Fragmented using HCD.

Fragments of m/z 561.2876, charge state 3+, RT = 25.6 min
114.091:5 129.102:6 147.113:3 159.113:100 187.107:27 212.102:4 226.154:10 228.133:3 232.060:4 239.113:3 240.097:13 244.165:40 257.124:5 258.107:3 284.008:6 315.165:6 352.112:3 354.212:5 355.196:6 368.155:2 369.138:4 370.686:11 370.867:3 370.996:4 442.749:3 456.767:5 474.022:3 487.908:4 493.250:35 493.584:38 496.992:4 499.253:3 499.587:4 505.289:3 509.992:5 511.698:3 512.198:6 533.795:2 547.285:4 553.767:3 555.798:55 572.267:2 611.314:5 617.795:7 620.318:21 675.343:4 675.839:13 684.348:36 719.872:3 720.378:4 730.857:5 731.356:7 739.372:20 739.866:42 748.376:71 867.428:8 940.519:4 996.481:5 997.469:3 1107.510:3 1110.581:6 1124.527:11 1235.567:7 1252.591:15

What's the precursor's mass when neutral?
That works out to 1680.841 Da: (m/z − 1.00728) × 3.

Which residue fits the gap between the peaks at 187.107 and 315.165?
The gap amounts to 128.058; the matching residue is glutamine (Q) at residue mass 128.059.

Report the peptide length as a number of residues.
It contains 14 residues.

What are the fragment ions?
159.113 = a2, 748.376 = y12 2+, 555.798 = y9 2+, 739.866 = y12-NH3 2+, 244.165 = y2, 684.348 = y11 2+, 187.107 = b2, 620.318 = y10 2+, 739.372 = y12-H2O 2+, 675.839 = y11-NH3 2+, 240.097 = QE-H2O internal, 226.154 = y2-H2O, 315.165 = b3, 129.102 = y1-H2O, 355.196 = y3-NH3, 1110.581 = y9, 611.314 = y10-H2O 2+, 354.212 = y3-H2O, 257.124 = QQ internal, 547.285 = y9-NH3 2+, 499.587 = y12 3+ iso1, 675.343 = y11-H2O 2+, 442.749 = y7 2+, 499.253 = y12 3+, 147.113 = y1, 228.133 = VQ internal, 258.107 = QE internal, 572.267 = b5

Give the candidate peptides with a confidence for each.
SVQQEPEREQVQPK (very strong, 99%)